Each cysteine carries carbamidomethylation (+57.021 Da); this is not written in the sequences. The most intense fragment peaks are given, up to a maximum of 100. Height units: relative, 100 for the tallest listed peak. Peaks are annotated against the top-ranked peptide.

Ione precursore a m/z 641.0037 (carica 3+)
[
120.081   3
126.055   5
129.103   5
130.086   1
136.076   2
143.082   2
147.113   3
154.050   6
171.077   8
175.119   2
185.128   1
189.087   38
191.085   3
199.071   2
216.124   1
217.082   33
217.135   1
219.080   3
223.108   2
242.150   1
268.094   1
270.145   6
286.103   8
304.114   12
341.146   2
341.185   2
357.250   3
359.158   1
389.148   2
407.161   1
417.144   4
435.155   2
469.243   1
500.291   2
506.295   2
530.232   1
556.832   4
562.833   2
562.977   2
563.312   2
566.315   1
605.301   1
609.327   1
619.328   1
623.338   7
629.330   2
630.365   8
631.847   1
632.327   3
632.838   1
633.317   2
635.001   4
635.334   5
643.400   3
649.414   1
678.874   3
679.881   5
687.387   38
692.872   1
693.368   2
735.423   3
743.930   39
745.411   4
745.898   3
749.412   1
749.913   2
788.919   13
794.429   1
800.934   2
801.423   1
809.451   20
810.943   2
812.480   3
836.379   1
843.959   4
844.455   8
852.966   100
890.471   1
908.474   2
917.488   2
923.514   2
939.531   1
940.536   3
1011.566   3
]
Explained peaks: 147.113 y1 +K, 643.400 y5, 500.291 y8++ +VQE, 556.832 y9++ +L, 630.365 y10++ +F, 687.387 y11++ +N, 743.930 y12++ +I, 809.451 y13++ +M, 852.966 y14++ +S, 917.488 y15++ +E, 217.082 b2 +SE, 304.114 b3 +S, 435.155 b4 +M, 129.103 y1-H2O, 130.086 y1-NH3, 678.874 y11-NH3++, 735.423 y12-NH3++, 800.934 y13-NH3++, 843.959 y14-H2O++, 844.455 y14-NH3++, 908.474 y15-H2O++, 199.071 b2-H2O, 286.103 b3-H2O, 417.144 b4-H2O, 530.232 b5-H2O, 189.087 a2, 407.161 a4, 635.001 precursor-H2O+++, 635.334 precursor-NH3+++, 191.085 SM-CO internal, 219.080 SM internal, 120.081 immonium F
Assignment: SESMINFLVQERRPSK (0.99)
Monoisotopic mass: 1919.9887 Da | Mass error: +0.3 ppm | Matched intensity: 74% | Cleavages seen: 10 of 15 | Precursor neutral mass: 1919.989 Da

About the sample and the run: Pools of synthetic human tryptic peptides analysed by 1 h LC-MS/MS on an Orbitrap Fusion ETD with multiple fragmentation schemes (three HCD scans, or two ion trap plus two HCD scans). Sample details: run type: standard. Fragmented by HCD. The sample consists of synthetic peptides.